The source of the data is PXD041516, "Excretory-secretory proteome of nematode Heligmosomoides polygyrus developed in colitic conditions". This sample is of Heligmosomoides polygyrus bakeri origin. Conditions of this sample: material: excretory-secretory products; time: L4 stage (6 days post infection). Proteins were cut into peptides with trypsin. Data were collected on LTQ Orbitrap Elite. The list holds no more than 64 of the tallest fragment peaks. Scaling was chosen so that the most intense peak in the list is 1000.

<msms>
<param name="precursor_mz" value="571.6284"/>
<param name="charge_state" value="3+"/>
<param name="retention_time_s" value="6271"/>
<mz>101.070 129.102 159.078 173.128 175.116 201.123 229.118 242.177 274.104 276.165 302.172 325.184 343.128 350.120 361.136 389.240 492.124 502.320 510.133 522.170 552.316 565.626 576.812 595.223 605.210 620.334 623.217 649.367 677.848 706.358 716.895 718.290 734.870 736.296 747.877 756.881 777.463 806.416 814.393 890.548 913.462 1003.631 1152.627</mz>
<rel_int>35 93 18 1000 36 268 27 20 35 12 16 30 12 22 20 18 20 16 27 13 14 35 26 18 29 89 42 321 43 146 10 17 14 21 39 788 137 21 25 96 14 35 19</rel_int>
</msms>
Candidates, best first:
#1 TVTGDSC(mmts)LLKPYLTR: 0.99
Theoretical neutral mass: 1711.8637 Da | Intensity explained: 88% | Backbone bonds with an ion: 13 of 14 | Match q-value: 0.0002 | Protein match: Sushi domain-containing protein (HPBE_LOCUS14078, A0A183FZB9) | Precursor neutral mass: 1711.863 Da
Matched peaks:
* 175.116 = y(1) +R
* 276.165 = y(2) +T
* 552.316 = y(4) +YL
* 649.367 = y(5) +P
* 325.184 = y(5)++
* 777.463 = y(6) +K
* 890.548 = y(7) +L
* 1003.631 = y(8) +L
* 502.320 = y(8)++
* 1152.627 = y(9) +C(mmts)
* 576.812 = y(9)++
* 620.334 = y(10)++ +S
* 677.848 = y(11)++ +D
* 706.358 = y(12)++ +G
* 756.881 = y(13)++ +T
* 806.416 = y(14)++ +V
* 201.123 = b(2) +TV
* 302.172 = b(3) +T
* 747.877 = y(13)-H2O++
* 173.128 = a(2)
* 565.626 = precursor-H2O+++
* 159.078 = int(TG)
* 274.104 = int(TGD)
* 350.120 = int(SC(mmts)L)
* 361.136 = int(TGDS)